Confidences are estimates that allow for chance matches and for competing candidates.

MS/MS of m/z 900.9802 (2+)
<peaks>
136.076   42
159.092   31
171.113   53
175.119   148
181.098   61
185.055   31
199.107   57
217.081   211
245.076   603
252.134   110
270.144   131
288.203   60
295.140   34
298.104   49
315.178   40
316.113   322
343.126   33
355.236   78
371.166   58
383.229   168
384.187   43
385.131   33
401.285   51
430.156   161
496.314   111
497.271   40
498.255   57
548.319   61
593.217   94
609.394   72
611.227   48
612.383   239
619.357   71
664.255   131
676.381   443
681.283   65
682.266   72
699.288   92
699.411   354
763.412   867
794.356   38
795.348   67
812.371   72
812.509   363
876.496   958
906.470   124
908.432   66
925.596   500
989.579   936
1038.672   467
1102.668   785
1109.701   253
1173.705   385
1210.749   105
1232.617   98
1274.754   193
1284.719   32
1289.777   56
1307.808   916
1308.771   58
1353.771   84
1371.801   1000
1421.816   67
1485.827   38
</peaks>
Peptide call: DEANPTALLLSGAM(+15.99)LLR
Confidence: near certain, 99%
Other contenders: none
Precursor error: +0.4 ppm; Bonds covered: 15 of 16; Protein's organism: Sordaria macrospora; Order not fixed by the main ion series: D1-E2
Ions assigned:
175.119,y1 +R
288.203,y2 +L
401.285,y3 +L
548.319,y4 +M(+15.99)
619.357,y5 +A
676.381,y6 +G
763.412,y7 +S
876.496,y8 +L
989.579,y9 +L
1102.668,y10 +L
1173.705,y11 +A
1274.754,y12 +T
1371.801,y13 +P
245.076,b2 +DE
316.113,b3 +A
430.156,b4 +N
699.288,b7 +PTA
812.371,b8 +L
612.383,y6-CH4SO
699.411,y7-CH4SO
1038.672,y10-CH4SO
1109.701,y11-CH4SO
1210.749,y12-CH4SO
1307.808,y13-CH4SO
298.104,b3-H2O
611.227,b6-NH3
681.283,b7-H2O
682.266,b7-NH3
795.348,b8-NH3
908.432,b9-NH3
217.081,a2
171.113,internal PT-CO
181.098,internal PT-H2O
199.107,internal PT
252.134,internal PTA-H2O
270.144,internal PTA
383.229,internal PTAL
384.187,internal ANPT
496.314,internal PTALL
609.394,internal PTALLL

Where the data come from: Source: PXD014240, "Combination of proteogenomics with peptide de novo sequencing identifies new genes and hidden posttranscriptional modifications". The sample was prepared from Sordaria macrospora. Sample conditions: strain: R19027 (wild type); genotype: wild type; genome: PRJNA391581; material: mycelium; time: 7 days; medium: BMM liquid medium; method: trypsin digestion, pH 8. Protein cleavage by trypsin.